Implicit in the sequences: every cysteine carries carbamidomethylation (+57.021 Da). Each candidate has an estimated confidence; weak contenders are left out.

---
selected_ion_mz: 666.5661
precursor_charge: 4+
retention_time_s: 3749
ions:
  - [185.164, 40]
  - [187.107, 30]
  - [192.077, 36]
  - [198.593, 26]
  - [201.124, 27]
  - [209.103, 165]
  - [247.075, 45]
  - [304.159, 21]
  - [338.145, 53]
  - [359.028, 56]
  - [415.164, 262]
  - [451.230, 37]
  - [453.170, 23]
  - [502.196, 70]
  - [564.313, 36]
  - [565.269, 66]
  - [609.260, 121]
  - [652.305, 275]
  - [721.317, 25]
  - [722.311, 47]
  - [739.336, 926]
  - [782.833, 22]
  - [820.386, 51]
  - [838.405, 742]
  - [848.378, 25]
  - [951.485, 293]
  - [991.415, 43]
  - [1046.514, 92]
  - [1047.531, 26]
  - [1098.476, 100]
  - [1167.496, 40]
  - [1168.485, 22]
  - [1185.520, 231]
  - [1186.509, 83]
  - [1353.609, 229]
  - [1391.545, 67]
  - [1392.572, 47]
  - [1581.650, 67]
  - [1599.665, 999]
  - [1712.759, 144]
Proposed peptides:
- AHEDGVKETMSPAMDILVSSNFER | secure, 99%
Chemical formula: C112H179N31O40S2
Calculated mass: 2662.2367 Da
Error: -0.5 ppm
Intensity explained: 88%
Bond coverage: 15 of 23
What each peak is:
| m/z | ion |
|---|---|
| 304.159 | y2+ |
| 451.230 | y3+ |
| 565.269 | y4+ |
| 652.305 | y5+ |
| 739.336 | y6+ |
| 838.405 | y7+ |
| 951.485 | y8+ |
| 209.103 | b2+ |
| 338.145 | b3+ |
| 453.170 | b4+ |
| 609.260 | b6+ |
| 1098.476 | b10+ |
| 1185.520 | b11+ |
| 1353.609 | b13+ |
| 1599.665 | b15+ |
| 1712.759 | b16+ |
| 721.317 | y6-H2O+ |
| 722.311 | y6-NH3+ |
| 820.386 | y7-H2O+ |
| 848.378 | b8-H2O+ |
| 1167.496 | b11-H2O+ |
| 1168.485 | b11-NH3+ |
| 1581.650 | b15-H2O+ |
| 187.107 | int(VS) |
| 247.075 | int(MD) |
| 415.164 | int(PAMD) |

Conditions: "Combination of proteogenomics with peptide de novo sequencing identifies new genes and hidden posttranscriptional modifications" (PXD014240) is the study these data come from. Derived from Sordaria macrospora. The enzyme used for digestion was trypsin.